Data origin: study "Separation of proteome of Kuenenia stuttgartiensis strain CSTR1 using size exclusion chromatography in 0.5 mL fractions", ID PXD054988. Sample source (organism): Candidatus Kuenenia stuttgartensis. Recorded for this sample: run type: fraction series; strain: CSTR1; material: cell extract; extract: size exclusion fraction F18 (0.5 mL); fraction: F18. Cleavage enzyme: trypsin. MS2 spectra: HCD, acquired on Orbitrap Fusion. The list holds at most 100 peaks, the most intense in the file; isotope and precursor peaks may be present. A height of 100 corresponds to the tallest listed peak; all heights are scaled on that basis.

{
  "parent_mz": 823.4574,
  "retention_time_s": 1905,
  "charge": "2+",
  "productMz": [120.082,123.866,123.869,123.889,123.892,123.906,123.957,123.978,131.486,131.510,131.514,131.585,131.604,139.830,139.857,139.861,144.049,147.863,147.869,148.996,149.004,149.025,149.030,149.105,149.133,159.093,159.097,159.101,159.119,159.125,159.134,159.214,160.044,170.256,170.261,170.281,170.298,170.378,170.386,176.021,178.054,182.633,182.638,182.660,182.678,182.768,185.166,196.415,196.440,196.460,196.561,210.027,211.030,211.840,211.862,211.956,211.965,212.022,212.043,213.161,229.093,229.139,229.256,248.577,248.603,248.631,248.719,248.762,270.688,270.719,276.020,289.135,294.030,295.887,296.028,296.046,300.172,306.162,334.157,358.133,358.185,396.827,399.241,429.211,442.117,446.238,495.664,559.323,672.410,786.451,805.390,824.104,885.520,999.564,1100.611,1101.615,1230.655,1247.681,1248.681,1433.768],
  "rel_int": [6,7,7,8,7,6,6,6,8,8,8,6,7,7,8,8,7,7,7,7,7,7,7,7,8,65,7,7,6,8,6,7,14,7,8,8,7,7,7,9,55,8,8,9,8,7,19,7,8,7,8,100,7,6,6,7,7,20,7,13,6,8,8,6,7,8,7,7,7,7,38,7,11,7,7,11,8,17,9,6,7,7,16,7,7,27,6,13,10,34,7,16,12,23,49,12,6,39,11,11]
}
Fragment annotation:
m/z 446.238: y4
m/z 559.323: y5 +I
m/z 672.410: y6 +L
m/z 786.451: y7 +N
m/z 885.520: y8 +V
m/z 999.564: y9 +N
m/z 1100.611: y10 +T
m/z 1247.681: y11 +F
m/z 1433.768: y12 +W
m/z 213.161: b2 +VL
m/z 399.241: b3 +W
m/z 429.211: y4-NH3
m/z 1230.655: y11-NH3
m/z 185.166: a2
m/z 120.082: imm F
m/z 159.093: imm W
m/z 1101.615: y10 13C
m/z 1248.681: y11 13C
Best match: VLWFTNVNLINNAK [firm]
Modifications: none
Precursor mass error: +0.9 ppm
Matched intensity: 32%
Protein: Nitrite oxidoreductase subunit A (narG, Q1PZD8)
Observed mass: 1644.900 Da
Residues the ladder does not order: V1-L2, N11-K14